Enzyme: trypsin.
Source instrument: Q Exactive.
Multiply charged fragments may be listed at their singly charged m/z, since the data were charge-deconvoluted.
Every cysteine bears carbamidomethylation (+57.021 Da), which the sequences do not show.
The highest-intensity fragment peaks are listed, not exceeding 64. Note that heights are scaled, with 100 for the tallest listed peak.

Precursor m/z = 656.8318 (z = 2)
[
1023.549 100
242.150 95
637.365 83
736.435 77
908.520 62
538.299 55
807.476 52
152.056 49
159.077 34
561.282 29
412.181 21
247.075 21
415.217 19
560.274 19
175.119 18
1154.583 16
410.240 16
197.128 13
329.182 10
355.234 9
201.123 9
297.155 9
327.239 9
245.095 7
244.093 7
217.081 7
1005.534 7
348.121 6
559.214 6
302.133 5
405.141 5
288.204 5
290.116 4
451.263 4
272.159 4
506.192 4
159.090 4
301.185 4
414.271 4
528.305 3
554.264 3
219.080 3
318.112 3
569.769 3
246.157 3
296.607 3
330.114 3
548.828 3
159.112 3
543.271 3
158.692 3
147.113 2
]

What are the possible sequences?
SAMDTAVVSYLR, 99%

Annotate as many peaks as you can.
175.12	y1
288.20	y2
451.26	y3
538.30	y4
637.37	y5
736.44	y6
807.48	y7
908.52	y8
1023.55	y9
1154.58	y10
159.08	b2
290.12	b3
405.14	b4
506.19	b5
1005.53	y9-H2O
559.21	b6-H2O
217.08	DT internal
219.08	MD-CO internal
247.08	MD internal
272.16	TAV internal
318.11	AMD internal
330.11	MDT-H2O internal
348.12	MDT internal